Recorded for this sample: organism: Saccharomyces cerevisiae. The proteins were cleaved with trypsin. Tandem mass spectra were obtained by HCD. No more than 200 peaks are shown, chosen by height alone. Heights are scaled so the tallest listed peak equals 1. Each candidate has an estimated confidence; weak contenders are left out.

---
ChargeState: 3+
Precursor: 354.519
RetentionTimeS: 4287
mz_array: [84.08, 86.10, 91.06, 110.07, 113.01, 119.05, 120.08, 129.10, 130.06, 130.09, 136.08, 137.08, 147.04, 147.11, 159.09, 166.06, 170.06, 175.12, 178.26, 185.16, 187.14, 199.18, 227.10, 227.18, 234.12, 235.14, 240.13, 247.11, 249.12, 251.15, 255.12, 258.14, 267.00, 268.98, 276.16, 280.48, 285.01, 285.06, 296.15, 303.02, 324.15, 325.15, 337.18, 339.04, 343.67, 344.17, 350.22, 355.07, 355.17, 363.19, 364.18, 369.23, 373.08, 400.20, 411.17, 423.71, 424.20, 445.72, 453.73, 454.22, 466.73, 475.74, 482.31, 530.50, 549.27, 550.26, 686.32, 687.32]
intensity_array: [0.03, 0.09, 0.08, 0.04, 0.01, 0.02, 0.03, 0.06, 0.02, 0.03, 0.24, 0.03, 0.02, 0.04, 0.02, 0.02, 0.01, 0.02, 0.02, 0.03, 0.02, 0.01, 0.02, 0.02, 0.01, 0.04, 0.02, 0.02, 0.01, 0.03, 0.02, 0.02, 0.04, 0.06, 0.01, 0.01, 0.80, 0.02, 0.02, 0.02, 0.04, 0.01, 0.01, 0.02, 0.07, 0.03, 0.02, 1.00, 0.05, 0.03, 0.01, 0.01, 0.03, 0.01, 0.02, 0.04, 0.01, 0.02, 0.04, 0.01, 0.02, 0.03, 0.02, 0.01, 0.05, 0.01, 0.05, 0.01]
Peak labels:
- y1 +K, 147.11
- y2 +E, 276.16
- y3 +S, 363.19
- y4 +W, 549.27
- y5 +H, 686.32
- y5²⁺, 343.67
- y6²⁺ +I, 400.20
- y1-H2O, 129.10
- y1-NH3, 130.09
- y2-H2O, 258.14
- a2, 235.14
- int VIH, 350.22
- imm(K-NH3), 84.08
- imm(L/I), 86.10
- imm(H), 110.07
- imm(Y), 136.08
- imm(W), 159.09
- imm(Y) M+1, 137.08
- y5²⁺ M+1, 344.17
Possible identities:
* YVIHWSEK	99%
Molecular formula: C51H72N12O13; Theoretical neutral mass: 1060.5342 Da; Measured neutral mass: 1060.535 Da; Order not fixed by the main ion series: Y1-V2